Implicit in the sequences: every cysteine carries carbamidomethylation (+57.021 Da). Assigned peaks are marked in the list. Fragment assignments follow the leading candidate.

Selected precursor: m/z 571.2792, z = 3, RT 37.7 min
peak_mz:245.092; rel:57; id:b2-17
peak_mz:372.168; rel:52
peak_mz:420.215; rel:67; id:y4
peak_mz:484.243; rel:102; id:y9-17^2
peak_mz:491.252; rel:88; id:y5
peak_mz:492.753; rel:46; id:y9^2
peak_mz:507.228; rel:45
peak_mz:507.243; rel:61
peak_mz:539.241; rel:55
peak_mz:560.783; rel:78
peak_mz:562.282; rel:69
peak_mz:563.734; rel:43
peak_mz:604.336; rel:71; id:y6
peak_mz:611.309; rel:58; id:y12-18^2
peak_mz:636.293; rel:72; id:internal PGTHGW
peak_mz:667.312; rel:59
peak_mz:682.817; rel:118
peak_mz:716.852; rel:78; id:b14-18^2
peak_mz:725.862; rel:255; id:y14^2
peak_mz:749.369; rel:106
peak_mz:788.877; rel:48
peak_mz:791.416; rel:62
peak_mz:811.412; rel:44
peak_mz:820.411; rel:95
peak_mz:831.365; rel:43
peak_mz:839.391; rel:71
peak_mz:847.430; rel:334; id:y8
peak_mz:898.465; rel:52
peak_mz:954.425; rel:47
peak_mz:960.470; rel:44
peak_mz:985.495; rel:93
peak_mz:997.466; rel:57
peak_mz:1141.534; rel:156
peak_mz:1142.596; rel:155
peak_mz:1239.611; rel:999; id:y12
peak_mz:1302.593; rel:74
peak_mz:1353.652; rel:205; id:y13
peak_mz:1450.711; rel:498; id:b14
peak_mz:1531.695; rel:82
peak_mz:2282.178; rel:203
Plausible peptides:
- FNPNPGTHGWIASADK: confident
Modified residues: none
Formula: C77H110N22O23
Error: +2.5 ppm
Matched intensity: 59%
Bond coverage: 9 of 15
Observed mass: 1710.816 Da
Order taken from the database: F1-N2, P5-T7, G9-W10, S13-A14, D15-K16

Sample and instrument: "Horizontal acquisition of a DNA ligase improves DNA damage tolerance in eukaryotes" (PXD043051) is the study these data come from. The sample analysed here came from Adineta vaga. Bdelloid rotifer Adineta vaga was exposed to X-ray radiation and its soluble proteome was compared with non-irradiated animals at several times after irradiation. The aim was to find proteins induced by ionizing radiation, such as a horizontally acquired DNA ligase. Conditions of this sample: material: whole animal soluble protein extract. Digestion was done with trypsin. Instrument used: timsTOF Pro.